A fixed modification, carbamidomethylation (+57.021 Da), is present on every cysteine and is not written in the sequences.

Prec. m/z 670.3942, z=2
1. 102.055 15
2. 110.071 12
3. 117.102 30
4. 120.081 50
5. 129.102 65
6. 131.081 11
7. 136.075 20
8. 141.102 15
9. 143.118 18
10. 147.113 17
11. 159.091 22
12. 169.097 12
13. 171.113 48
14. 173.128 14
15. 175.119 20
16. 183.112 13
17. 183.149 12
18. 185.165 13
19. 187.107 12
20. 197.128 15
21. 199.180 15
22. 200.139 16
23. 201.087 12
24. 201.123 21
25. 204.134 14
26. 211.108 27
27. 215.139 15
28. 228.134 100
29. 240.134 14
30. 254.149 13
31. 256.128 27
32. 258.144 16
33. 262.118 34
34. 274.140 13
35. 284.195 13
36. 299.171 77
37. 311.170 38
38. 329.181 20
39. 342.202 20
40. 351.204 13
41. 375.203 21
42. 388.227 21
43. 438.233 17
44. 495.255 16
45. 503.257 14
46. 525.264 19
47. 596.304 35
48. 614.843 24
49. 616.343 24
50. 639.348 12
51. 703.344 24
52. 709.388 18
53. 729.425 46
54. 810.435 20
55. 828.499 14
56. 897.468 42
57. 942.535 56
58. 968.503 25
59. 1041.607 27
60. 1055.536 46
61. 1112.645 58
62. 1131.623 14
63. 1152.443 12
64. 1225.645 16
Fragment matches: 228.134 [b2], 299.171 [b3], 1112.645 [y10], 942.535 [y8], 729.425 [y6], 211.108 [b2-NH3], 1041.607 [y9], 616.343 [y5], 388.227 [y3], 175.119 [y1], 342.202 [int(LLD)], 200.139 [a2], 495.255 [b5-NH3], 828.499 [y7], 503.257 [y4]
Leading candidate: VQAVNVLLDNVR
Confidence: 90%
PTMs: none; Calculated monoisotopic mass: 1338.7619 Da; Precursor mass error: +8.9 ppm; Cleavages seen: 9 of 11; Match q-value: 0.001; Neutral mass: 1338.774 Da

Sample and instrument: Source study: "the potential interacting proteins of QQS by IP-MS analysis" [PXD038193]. Organism(s): Arabidopsis thaliana. Anthers at flower stages 12-15 were collected; proteins were immunoprecipitated via the FLAG or GFP tag and analysed by LC-MS/MS on an LTQ instrument. Conditions of this sample: material: anthers; time: flower stage 12-15; genotype: QQS overexpression (35S:QQS-GFP); extract: anti-GFP immunoprecipitation. The protease here was trypsin. For these measurements the instrument was LTQ and fragmentation was done by HCD.